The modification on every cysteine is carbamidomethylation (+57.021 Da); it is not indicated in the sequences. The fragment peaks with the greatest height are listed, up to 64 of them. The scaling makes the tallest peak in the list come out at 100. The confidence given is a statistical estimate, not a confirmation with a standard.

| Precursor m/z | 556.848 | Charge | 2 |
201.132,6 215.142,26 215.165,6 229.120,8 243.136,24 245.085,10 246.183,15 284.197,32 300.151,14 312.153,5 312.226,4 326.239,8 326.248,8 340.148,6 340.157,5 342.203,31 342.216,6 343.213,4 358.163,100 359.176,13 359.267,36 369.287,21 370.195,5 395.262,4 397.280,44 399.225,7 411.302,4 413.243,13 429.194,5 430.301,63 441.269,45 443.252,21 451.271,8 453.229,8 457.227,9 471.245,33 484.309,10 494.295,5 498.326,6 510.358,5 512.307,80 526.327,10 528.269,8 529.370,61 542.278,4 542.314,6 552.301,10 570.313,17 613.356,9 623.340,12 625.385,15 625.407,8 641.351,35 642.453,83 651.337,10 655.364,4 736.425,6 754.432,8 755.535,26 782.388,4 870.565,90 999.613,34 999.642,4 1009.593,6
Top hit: LEDILVAIVK
How sure: 50%
Alternative assignments: LEDLLVAIVK, 50%
The I/L forms fit the peaks equally well.
Interpreted peaks, assuming the first: a2 (215.142), internal DI (229.120), b2 (243.136), y2 (246.183), internal LVA (284.197), b3-H2O (340.148), internal DIL (342.203), b3 (358.163), y3 (359.267), internal ILVA (397.280), y4 (430.301), internal DILV (441.269), a4 (443.252), b4-H2O (453.229), b4 (471.245), y5 (529.370), y6 (642.453), b7-H2O (736.425), b7 (754.432), y7 (755.535), y8 (870.565), y9 (999.613)

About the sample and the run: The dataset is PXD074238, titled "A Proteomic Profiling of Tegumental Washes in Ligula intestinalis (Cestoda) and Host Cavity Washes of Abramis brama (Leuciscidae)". Conditions of this sample: extract: PBS wash with protease inhibitors. Cleaved with trypsin. The mass spectrometer was timsTOF Pro.